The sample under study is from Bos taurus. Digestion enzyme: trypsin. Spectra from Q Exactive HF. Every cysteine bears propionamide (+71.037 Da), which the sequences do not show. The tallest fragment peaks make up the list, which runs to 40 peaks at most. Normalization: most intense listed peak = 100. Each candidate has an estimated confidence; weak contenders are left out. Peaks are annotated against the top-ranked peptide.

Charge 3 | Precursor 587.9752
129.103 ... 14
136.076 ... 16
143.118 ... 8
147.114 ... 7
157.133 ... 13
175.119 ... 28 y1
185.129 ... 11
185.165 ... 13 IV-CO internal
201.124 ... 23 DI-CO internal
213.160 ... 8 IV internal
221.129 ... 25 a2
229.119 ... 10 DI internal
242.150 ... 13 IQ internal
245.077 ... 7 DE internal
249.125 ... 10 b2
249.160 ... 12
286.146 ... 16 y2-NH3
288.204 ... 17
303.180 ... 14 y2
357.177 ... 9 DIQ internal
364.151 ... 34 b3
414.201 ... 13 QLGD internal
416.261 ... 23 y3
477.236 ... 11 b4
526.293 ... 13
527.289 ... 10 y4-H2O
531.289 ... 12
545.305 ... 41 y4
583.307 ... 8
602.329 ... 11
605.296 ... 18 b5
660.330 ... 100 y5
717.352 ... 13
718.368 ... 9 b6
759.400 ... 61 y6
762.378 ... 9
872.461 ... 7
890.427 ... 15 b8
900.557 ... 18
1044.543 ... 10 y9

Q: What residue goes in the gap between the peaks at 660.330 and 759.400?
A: The gap amounts to 99.070; the matching residue is valine (V) at residue mass 99.068.

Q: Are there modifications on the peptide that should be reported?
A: No.

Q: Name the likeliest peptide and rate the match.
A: TFDIQLGDIVDEIQR
Posterior probability: 90%
Next best: -

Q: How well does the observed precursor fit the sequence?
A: Calculation gives m/z 587.9721, hence an error of +5.3 ppm.

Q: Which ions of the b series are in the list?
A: b2, b3, b4, b5, b6 and b8.

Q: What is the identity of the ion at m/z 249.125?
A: The identity of the m/z 249.125 peak is b2: the first 2 residues (TF), charge 1+.

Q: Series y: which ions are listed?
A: y1, y2, y3, y4, y5, y6 and y9.